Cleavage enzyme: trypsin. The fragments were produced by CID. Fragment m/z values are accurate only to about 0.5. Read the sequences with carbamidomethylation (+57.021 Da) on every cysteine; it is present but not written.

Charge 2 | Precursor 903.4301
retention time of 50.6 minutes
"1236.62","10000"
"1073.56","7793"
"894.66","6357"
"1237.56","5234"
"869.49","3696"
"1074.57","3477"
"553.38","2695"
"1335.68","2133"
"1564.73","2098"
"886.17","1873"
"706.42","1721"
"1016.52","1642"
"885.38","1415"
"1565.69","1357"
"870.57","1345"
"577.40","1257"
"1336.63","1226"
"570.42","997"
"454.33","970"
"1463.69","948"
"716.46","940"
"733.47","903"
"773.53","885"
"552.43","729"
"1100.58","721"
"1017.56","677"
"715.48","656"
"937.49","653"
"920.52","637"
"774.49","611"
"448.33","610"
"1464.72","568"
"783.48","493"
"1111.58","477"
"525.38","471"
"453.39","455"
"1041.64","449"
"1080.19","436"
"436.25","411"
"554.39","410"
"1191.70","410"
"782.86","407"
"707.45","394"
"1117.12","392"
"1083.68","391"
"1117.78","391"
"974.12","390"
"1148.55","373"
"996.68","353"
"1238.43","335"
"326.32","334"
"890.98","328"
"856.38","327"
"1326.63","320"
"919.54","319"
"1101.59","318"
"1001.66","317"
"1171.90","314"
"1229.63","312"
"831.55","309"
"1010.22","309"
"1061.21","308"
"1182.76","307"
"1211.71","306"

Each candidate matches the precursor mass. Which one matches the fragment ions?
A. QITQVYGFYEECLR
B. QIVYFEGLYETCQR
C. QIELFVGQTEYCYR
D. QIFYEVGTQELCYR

A
Matched ions (b and y): 16 for A, 4 for B, 4 for C and 3 for D.

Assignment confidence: high, 99%
Assignments: 326.32 = b3-NH3, 448.33 = y3, 453.39 = b4-H2O, 454.33 = b4-NH3, 552.43 = b5-H2O, 553.38 = b5-NH3, 554.39 = b5-NH3 13C, 570.42 = b5, 577.40 = y4, 706.42 = y5, 707.45 = y5 13C, 715.48 = b6-H2O, 716.46 = b6-NH3, 733.47 = b6, 773.53 = b7-NH3, 782.86 = y12++, 869.49 = y6, 870.57 = y6 13C, 894.66 = precursor-H2O++, 919.54 = b8-H2O, 920.52 = b8-NH3, 937.49 = b8, 1016.52 = y7, 1017.56 = y7 13C, 1073.56 = y8, 1074.57 = y8 13C, 1083.68 = b9-NH3, 1100.58 = b9, 1101.59 = b9 13C, 1211.71 = b10-H2O, 1229.63 = b10, 1236.62 = y9, 1237.56 = y9 13C, 1335.68 = y10, 1336.63 = y10 13C, 1463.69 = y11, 1464.72 = y11 13C, 1564.73 = y12, 1565.69 = y12 13C